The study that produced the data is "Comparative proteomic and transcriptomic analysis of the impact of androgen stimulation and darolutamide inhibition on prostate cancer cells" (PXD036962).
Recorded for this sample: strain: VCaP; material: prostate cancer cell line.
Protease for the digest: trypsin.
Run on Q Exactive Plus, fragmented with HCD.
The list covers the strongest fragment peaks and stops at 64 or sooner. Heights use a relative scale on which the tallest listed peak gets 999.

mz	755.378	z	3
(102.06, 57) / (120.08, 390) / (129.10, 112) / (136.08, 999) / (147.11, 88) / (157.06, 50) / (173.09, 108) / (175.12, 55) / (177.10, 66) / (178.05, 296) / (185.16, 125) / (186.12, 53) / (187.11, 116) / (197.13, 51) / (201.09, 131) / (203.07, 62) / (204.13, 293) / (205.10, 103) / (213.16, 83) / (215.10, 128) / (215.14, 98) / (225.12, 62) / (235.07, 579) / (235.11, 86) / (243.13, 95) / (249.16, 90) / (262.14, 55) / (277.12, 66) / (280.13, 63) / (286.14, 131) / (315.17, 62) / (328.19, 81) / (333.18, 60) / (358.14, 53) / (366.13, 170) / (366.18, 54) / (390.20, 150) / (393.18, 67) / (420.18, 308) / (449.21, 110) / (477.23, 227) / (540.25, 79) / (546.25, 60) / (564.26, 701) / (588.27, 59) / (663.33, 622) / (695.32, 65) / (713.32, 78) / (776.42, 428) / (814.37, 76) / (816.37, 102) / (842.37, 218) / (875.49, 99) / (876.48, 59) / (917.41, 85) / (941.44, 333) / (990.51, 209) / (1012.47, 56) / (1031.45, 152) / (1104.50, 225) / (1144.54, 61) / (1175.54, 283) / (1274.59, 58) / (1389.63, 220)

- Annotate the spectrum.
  {"y(1)": 147.11, "y(2)": 204.13, "y(3)": 333.18, "y(4)": 390.20, "y(5)": 477.23, "y(6)": 564.26, "y(7)": 663.33, "y(8)": 776.42, "y(9)": 875.49, "y(10)": 990.51, "b(2)": 201.09, "b(6)": 713.32, "b(7)": 842.37, "b(8)": 941.44, "b(9)": 1104.50, "b(10)": 1175.54, "b(10)²⁺": 588.27, "b(12)": 1389.63, "b(12)²⁺": 695.32, "y(1)-H2O": 129.10, "y(2)-H2O": 186.12, "y(2)-NH3": 187.11, "y(3)-H2O": 315.17, "y(6)-H2O": 546.25, "a(2)": 173.09, "a(7)": 814.37, "int(VL-CO)": 185.16, "int(VL)": 213.16, "int(VD)": 215.10, "int(YA)": 235.11, "int(EF)": 277.12, "int(AVD)": 286.14, "int(DVL)": 328.19, "int(EVH)": 366.18, "int(YAVD)": 449.21, "imm E": 102.06, "imm F": 120.08, "imm Y": 136.08}

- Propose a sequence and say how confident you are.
  1. AEFEVHEVYAVDVLVSSGEGK (prob. 99%)

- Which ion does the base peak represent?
  The m/z 136.08 peak is imm Y, meaning the immonium ion of tyrosine.

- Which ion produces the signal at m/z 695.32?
  That peak, m/z 695.32, is b(12)²⁺: the first 12 residues (AEFEVHEVYAVD), charge 2+.